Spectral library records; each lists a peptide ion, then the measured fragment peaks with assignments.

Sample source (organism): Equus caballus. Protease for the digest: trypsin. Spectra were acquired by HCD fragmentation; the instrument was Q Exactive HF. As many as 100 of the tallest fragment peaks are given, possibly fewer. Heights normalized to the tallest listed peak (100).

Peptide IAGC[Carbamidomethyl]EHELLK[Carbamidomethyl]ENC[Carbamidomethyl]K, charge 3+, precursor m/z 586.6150
* 1340.6068(2)
* 1229.6140(5)
* 1228.6177(4)
* 1226.5743(3)
* 1155.5336(2)
* 1097.5299(2)
* 1092.5631(9)
* 1091.5593(7)
* 1090.5531(4) = y8
* 1074.5509(2)
* 1025.4885(2)
* 963.5180(9)
* 962.5190(8)
* 961.5098(5) = y7
* 924.4218(2)
* 912.4131(6)
* 911.4096(5)
* 910.4047(3) = b8
* 851.4487(2)
* 850.4296(7) = y6 13C2
* 849.4333(6) = y6 13C
* 848.4333(6) = y6
* 840.3790(3)
* 839.3714(2)
* 824.5287(2)
* 823.8786(100)
* 823.3795(14)
* 815.3685(13)
* 814.8737(9)
* 806.3553(2) = b13(2+)
* 801.3725(6)
* 799.3275(5)
* 798.3273(5)
* 797.3269(5) = b7
* 788.3605(77)
* 787.8614(15)
* 779.8492(10)
* 779.3542(7)
* 778.8723(3)
* 778.3797(2)
* 771.3370(2)
* 770.8439(2)
* 770.3415(2)
* 769.3546(2)
* 765.8486(4)
* 759.8439(11)
* 759.3457(4)
* 751.3321(4)
* 750.8359(4)
* 742.8387(2)
* 742.3303(2)
* 736.8254(2)
* 735.3456(11) = y5
* 728.2910(4)
* 726.2907(4)
* 724.3153(2)
* 718.3281(2) = y5-NH3
* 715.8027(2)
* 715.3088(2)
* 685.2397(5)
* 684.2369(5)
* 679.8348(6)
* 679.3292(5)
* 670.8218(5)
* 670.3152(3) = y10-NH3(2+)
* 669.8184(2) = y10-H2O(2+)
* 635.2969(2)
* 615.3142(11)
* 614.8124(8)
* 614.3154(4) = y9(2+)
* 613.1976(5)
* 606.7981(2)
* 588.3366(4)
* 555.1979(4)
* 550.2333(10) = y4
* 549.5881(12)
* 534.5793(2)
* 533.2188(2)
* 532.2213(2) = y4-H2O
* 527.1985(3)
* 525.9098(11)
* 525.5775(2)
* 506.9020(3)
* 484.1609(3) = internal-GC[Carbamidomethyl]EH
* 462.7165(3)
* 456.1671(2)
* 421.1856(8) = y3
* 404.1620(2) = y3-NH3
* 368.6785(2)
* 309.1437(2)
* 307.1439(8) = y2
* 289.0986(3) = internal-AGC[Carbamidomethyl]
* 267.1094(4) = y4-NH3(2+)
* 242.1521(2) = b3
* 228.1684(8)
* 223.1084(3)
* 218.0616(2)
* 185.1284(21) = b2
* 169.0989(2)
* 157.1335(34) = a2
ID confidence: 90%